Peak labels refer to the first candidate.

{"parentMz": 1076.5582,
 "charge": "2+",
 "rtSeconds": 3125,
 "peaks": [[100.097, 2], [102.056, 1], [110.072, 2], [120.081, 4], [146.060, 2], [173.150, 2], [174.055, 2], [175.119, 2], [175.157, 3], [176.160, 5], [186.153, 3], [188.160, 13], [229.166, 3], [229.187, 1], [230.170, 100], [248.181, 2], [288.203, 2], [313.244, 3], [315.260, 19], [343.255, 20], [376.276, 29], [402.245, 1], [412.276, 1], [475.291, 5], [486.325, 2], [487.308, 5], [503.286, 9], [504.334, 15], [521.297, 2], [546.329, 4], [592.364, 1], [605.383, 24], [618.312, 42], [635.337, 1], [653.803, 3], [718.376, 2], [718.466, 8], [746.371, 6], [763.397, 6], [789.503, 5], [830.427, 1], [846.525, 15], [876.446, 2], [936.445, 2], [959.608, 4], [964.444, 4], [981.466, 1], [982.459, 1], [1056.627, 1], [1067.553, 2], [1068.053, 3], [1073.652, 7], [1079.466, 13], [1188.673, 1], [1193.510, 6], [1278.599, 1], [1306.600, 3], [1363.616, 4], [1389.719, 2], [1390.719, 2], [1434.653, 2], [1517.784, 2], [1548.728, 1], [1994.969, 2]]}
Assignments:
230.17	cleaved tag
618.31	b3
376.28	y1
605.38	y3
343.26	b1
315.26	a1
846.53	y6
504.33	y2
1079.47	b6
503.29	b2
718.47	y4
1073.65	y8
746.37	b4
1193.51	b7
475.29	a2
789.50	y5
487.31	y2-NH3
959.61	y7
964.44	b5
1363.62	b9
1068.05	parent-NH3++
1306.60	b8
1434.65	b10
1517.78	y11-NH3
1390.72	y10-NH3 M+1
1389.72	y10-NH3
486.33	y2-H2O
718.38	a4
936.45	a5
1067.55	parent-H2O++
1056.63	y8-NH3
1278.60	a8
1188.67	y9
Best candidate: [+229.1629]-IC[+57.0215]DQW[+31.9898]DNLGALTQK[+229.1629] (confidence 90%)
Chemical formula: C87[13C]8H152N22[15N]2O30S; Theoretical neutral mass: 2151.1036 Da; Mass error: -0.8 ppm; Intensity explained: 82%; Cleavages seen: 13 of 13; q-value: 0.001; From protein: Alpha-actinin-1 (Actn1, Q7TPR4); Taxon: Mus musculus

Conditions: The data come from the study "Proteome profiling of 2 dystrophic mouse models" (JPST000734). Source species: Mus musculus. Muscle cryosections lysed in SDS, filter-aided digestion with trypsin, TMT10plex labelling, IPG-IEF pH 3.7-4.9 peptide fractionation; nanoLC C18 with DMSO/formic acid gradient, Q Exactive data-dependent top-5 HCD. Sample details: strain: C57BL/6 background; material: tibialis anterior muscle; health: mixed: healthy and Duchenne muscular dystrophy models; multiplexed genotypes: wild type, mdx, mdx52 (3 mice each); fraction: IEF fraction 28. Protein cleavage by trypsin. Mass spectrometer: Q Exactive. Fragmentation method: HCD.